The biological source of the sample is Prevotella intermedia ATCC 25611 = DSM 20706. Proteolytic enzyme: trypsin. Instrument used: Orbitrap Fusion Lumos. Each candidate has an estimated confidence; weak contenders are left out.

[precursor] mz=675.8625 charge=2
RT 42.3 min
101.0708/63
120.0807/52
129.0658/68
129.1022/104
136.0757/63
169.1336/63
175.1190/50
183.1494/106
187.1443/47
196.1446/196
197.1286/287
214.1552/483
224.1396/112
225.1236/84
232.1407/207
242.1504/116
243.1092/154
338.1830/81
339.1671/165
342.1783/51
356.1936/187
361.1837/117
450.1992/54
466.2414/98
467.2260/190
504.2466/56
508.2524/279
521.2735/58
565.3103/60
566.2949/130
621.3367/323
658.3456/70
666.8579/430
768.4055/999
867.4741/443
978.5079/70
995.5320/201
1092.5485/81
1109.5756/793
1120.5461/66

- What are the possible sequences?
  QINQVFLFEGR
Estimated confidence: secure

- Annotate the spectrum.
  y1 (175.12), y2 (232.14), y3 (361.18), y4 (508.25), y5 (621.34), y6 (768.41), y7 (867.47), y8 (995.53), y9 (1109.58), b2 (242.15), b3 (356.19), y8-NH3 (978.51), y9-NH3 (1092.55), b2-H2O (224.14), b2-NH3 (225.12), b3-H2O (338.18), b3-NH3 (339.17), b4-H2O (466.24), b4-NH3 (467.23), b5-H2O (565.31), b5-NH3 (566.29), a1 (101.07), a2 (214.16), p-H2O++ (666.86), internal-NQ (243.11), internal-NQV (342.18), imm(F) (120.08)

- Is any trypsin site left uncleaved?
  No missed sites.

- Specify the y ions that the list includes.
  y1, y2, y3, y4, y5, y6, y7, y8 and y9.